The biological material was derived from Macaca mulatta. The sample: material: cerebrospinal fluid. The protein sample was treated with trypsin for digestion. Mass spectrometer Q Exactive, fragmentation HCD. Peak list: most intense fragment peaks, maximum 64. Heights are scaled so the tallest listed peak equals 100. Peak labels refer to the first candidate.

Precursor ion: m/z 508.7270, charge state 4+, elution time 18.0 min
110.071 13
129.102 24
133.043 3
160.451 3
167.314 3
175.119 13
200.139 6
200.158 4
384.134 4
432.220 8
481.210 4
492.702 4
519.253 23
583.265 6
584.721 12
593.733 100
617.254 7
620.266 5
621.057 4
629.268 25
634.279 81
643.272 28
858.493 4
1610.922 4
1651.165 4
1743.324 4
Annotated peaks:
593.733: b11(2+)
634.279: y5
643.272: b12(2+)
519.253: y4
175.119: y1
110.071: H immonium
584.721: b11-H2O(2+)
432.220: y3
617.254: y5-NH3
200.139: b2
492.702: b9(2+)
Proposed peptide: KASDDSNEHSDVIDSQER - 90%
Chemical formula: C79H126N26O37
Calculated monoisotopic mass: 2030.8777 Da
Bond coverage: 8 of 17
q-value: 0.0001
From protein: Osteopontin isoform a (SPP1, F7F5M6)
Protein's organism: Macaca mulatta